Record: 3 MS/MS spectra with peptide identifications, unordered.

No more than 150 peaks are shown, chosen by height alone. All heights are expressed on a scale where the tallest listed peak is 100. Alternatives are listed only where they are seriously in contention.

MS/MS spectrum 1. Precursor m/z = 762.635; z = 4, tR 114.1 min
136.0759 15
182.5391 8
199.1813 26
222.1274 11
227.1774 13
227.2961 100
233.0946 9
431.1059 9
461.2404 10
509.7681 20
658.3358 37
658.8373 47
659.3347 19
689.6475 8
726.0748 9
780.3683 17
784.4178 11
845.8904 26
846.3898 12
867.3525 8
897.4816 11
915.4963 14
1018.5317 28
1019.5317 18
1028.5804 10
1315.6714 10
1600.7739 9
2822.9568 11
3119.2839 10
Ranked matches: {"ILGGGYPLGSLVMVMEDPEAPHHMDLLR": 0.90}
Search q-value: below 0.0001
Assigned peaks: imm Y = 136.0759, a2 = 199.1813, b2 = 227.1774, y7++ = 461.2404, y8++ = 509.7681, y11++ = 658.3358, y11++ isotope = 658.8373, y11++ 2nd isotope = 659.3347, y13++ = 780.3683, y6 = 784.4178, y14++ = 845.8904, y14++ isotope = 846.3898, b10-H2O = 897.4816, b10 = 915.4963, y8 = 1018.5317, y8 isotope = 1019.5317, b11 = 1028.5804, y11 = 1315.6714

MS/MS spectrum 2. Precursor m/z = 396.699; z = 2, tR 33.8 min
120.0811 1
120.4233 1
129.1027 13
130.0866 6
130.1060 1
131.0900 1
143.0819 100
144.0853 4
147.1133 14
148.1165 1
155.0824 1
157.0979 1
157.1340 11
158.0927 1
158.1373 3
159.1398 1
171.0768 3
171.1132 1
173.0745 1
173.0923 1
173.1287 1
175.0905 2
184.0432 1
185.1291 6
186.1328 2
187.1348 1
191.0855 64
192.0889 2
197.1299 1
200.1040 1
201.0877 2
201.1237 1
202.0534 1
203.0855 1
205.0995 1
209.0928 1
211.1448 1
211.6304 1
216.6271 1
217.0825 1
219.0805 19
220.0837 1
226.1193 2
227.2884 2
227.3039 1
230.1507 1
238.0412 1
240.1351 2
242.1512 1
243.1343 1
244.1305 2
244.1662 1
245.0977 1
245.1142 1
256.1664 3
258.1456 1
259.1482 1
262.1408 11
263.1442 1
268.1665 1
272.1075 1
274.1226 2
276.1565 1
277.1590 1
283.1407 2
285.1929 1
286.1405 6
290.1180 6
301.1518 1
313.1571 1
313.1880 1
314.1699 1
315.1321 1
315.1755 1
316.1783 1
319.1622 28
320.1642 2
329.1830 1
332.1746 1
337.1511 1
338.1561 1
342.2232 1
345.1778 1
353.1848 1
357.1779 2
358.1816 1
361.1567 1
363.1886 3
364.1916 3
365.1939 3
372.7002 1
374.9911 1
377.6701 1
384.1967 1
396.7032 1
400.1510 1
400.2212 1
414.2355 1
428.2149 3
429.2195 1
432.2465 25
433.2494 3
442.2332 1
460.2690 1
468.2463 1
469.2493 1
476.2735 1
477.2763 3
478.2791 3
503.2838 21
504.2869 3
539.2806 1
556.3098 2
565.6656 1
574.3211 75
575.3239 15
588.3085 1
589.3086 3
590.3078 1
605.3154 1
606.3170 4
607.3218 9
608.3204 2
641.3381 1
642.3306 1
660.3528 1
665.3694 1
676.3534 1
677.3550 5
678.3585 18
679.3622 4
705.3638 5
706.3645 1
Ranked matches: {"SMAASTPK": 0.99}
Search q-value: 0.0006
Assigned peaks: y1-H2O = 129.1027, y1-NH3 = 130.0866, y1-H2O isotope = 130.1060, y1-NH3 isotope = 131.0900, internal AA = 143.0819, internal AA isotope = 144.0853, y1 = 147.1133, y1 isotope = 148.1165, internal MA-CO = 175.0905, a2 = 191.0855, a2 isotope = 192.0889, internal MA = 203.0855, y4++ = 216.6271, b2 = 219.0805, b2 isotope = 220.0837, y2 = 244.1662, b3-H2O = 272.1075, internal MAA = 274.1226, internal STP = 286.1405, b3 = 290.1180, y7++ = 353.1848, internal ASTP = 357.1779, internal ASTP isotope = 358.1816, b4 = 361.1567, prec++ = 396.7032, y4-H2O = 414.2355, y4 = 432.2465, y4 isotope = 433.2494, y5 = 503.2838, y5 isotope = 504.2869, y6-H2O = 556.3098, y6 = 574.3211, y6 isotope = 575.3239, y7 = 705.3638, y7 isotope = 706.3645

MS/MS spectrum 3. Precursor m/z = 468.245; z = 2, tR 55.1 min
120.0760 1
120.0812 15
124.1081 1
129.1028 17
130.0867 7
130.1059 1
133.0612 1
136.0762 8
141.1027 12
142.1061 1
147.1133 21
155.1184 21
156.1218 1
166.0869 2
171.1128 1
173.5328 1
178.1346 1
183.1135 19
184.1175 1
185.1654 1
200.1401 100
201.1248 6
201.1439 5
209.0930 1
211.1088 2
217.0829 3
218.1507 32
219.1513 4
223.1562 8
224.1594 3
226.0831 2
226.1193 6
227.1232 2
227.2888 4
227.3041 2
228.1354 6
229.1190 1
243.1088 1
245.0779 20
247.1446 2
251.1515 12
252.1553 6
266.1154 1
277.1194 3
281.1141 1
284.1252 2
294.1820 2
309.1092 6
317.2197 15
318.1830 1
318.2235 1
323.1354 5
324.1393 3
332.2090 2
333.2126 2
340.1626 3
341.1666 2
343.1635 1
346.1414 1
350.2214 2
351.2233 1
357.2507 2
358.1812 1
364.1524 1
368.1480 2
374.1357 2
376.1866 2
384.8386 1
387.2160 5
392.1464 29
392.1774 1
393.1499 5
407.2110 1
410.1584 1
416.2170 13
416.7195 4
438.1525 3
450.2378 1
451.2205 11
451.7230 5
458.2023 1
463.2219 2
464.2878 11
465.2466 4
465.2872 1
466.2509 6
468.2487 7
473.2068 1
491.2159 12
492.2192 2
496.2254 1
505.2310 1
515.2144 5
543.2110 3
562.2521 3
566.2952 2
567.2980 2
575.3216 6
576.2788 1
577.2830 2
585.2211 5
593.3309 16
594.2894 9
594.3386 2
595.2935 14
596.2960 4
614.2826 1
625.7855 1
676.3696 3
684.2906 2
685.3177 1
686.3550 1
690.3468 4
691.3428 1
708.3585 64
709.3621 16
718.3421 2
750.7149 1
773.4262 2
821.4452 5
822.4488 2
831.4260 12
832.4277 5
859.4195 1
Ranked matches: {"NIDEFVAK": 0.99}
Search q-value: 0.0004
Assigned peaks: imm F = 120.0812, y1-H2O = 129.1028, y1-NH3 = 130.0867, y1-H2O isotope = 130.1059, y1 = 147.1133, internal VA = 171.1128, a2 = 200.1401, y2-NH3 = 201.1248, a2 isotope = 201.1439, b2-NH3 = 211.1088, internal DE-CO = 217.0829, y2 = 218.1507, internal FV-CO = 219.1513, b2 = 228.1354, internal ID = 229.1190, internal DE = 245.0779, internal FV = 247.1446, internal EF = 277.1194, y3 = 317.2197, internal FVA = 318.1830, y3 isotope = 318.2235, b3 = 343.1635, internal DEF-H2O = 374.1357, internal EFV = 376.1866, internal DEF = 392.1464, internal DEF isotope = 393.1499, y4 = 464.2878, y4 isotope = 465.2872, prec++ = 468.2487, internal DEFV = 491.2159, internal DEFV isotope = 492.2192, internal IDEF = 505.2310, y5-H2O = 575.3216, y5 = 593.3309, y5 isotope = 594.3386, y6-H2O = 690.3468, y6 = 708.3585, y6 isotope = 709.3621, b6 = 718.3421, y7 = 821.4452, y7 isotope = 822.4488

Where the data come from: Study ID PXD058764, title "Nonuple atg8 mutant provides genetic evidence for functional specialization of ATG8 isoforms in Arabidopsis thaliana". The biological material was derived from Arabidopsis thaliana. The peptides come from proteins digested with trypsin. The instrument was Orbitrap Exploris 480, and the fragmentation method was HCD.